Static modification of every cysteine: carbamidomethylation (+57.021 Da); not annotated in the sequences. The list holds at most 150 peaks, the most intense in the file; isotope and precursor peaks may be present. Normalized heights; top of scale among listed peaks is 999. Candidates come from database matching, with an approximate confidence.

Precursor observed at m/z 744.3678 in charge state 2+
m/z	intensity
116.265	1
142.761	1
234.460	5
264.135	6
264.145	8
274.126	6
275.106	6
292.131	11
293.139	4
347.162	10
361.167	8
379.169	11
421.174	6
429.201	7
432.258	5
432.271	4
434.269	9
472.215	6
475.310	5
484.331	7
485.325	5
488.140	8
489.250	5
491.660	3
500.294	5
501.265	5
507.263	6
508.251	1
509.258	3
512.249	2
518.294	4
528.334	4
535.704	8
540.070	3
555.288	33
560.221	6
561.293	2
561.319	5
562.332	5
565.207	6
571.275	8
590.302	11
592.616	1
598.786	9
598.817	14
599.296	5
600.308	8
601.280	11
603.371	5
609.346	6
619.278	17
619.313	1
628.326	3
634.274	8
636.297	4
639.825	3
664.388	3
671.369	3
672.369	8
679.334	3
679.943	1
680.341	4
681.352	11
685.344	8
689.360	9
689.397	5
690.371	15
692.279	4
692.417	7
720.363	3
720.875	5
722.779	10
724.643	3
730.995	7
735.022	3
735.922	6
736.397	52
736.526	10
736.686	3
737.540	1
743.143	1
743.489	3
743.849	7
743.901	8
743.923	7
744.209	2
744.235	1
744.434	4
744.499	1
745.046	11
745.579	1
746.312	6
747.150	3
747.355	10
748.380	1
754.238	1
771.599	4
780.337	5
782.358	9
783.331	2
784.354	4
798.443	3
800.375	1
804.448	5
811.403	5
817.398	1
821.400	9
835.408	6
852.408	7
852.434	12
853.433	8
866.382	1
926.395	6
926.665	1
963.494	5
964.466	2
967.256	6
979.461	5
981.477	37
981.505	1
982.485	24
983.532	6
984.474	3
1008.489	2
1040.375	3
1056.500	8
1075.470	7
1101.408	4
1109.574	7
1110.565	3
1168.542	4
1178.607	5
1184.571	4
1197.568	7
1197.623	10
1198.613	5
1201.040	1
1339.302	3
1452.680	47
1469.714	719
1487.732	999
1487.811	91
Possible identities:
1. QYSKEYQEKER | strong
Modified residues: none
Chemical formula: C64H98N18O23
Theoretical neutral mass: 1486.7052 Da
Share of listed intensity explained: 8%
Bonds covered: 9 of 10
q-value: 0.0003
Taxon: Arabidopsis thaliana
Measured neutral mass: 1486.721 Da
Assigned peaks: 264.135: a2, 275.106: b2-NH3, 292.131: b2, 432.258: y3, 489.250: b4-H2O, 507.263: b4, 555.288: y8^2, 561.293: y4, 619.278: b5-NH3, 636.297: b5, 680.341: y10^2, 689.360: y5, 835.408: y6-NH3, 852.434: y6, 853.433: y6 iso1, 981.477: y7, 982.485: y7 iso1, 1109.574: y8, 1184.571: b9

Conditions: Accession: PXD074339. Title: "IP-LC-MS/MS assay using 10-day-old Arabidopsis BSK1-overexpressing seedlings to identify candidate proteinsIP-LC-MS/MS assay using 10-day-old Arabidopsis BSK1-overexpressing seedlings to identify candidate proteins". Sampled organism(s): Arabidopsis thaliana. Sample details: material: seedlings; time: 10 days; extract: anti-GFP immunoprecipitation. Cleaved with trypsin. Instrument: timsTOF Pro; fragmentation: CID.